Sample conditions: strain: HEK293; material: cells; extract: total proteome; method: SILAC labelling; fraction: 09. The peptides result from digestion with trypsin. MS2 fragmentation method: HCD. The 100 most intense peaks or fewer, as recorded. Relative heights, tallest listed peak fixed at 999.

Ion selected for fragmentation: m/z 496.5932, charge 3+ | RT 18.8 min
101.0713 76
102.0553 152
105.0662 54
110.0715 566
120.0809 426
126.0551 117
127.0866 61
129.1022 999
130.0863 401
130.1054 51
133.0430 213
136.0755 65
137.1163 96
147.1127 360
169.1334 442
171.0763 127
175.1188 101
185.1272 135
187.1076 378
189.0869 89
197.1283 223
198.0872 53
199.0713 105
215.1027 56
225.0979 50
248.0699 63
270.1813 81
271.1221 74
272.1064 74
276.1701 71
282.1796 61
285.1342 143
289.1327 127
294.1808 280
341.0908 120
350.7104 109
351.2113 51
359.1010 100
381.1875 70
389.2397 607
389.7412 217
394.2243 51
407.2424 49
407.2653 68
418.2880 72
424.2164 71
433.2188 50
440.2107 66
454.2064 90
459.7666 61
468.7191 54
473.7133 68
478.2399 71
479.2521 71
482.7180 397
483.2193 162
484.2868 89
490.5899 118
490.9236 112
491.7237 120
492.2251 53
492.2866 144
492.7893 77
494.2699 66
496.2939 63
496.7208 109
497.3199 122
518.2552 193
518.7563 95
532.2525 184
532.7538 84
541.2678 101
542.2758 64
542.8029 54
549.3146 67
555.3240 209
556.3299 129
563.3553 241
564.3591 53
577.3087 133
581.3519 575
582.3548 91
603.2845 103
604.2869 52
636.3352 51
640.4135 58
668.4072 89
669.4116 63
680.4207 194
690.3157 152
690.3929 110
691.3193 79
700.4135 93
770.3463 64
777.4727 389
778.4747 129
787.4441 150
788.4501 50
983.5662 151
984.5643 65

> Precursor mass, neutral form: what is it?
1486.758 Da, where the mass equals 3 times (m/z − 1.00728).

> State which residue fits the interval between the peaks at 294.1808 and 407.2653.
The interval measures 113.0845 and matches leucine or isoleucine (L/I), residue mass 113.0841.

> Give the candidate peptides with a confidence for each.
ESC(+57.02)KPVSHGVIFK (prob. 0.99)

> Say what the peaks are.
102.0553 is a1; 110.0715 is imm(H); 120.0809 is imm(F); 129.1022 is y1-H2O; 130.0863 is y1-NH3; 130.1054 is y1-H2O isotope; 133.0430 is imm(C(cam)); 147.1127 is y1; 189.0869 is a2; 199.0713 is b2-H2O; 270.1813 is GVI internal; 276.1701 is y2-H2O; 282.1796 is y5++; 294.1808 is y2; 350.7104 is y6++; 351.2113 is y6++ isotope; 359.1010 is b3-H2O; 381.1875 is VSHG internal; 394.2243 is y7++; 407.2424 is HGVI internal; 407.2653 is y3; 454.2064 is b8-H2O++; 478.2399 is PVSHG internal; 482.7180 is b9-H2O++; 483.2193 is b9-H2O++ isotope; 490.5899 is precursor-H2O+++; 490.9236 is precursor-H2O+++ isotope; 491.7237 is b9++; 492.2251 is b9++ isotope; 492.2866 is y9++; 492.7893 is y9++ isotope; 532.2525 is b10-H2O++; 532.7538 is b10-H2O++ isotope; 563.3553 is y5; 564.3591 is y5 isotope; 577.3087 is PVSHGV internal; 700.4135 is y6; 770.3463 is b7-H2O; 787.4441 is y7; 788.4501 is y7 isotope; 983.5662 is y9; 984.5643 is y9 isotope

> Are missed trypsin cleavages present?
None were missed.

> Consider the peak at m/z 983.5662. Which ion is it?
The peak at m/z 983.5662 belongs to y9, i.e. the last 9 residues (PVSHGVIFK), charge 1+.

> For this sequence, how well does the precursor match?
Theory gives m/z 496.5940; the error is then -1.7 ppm.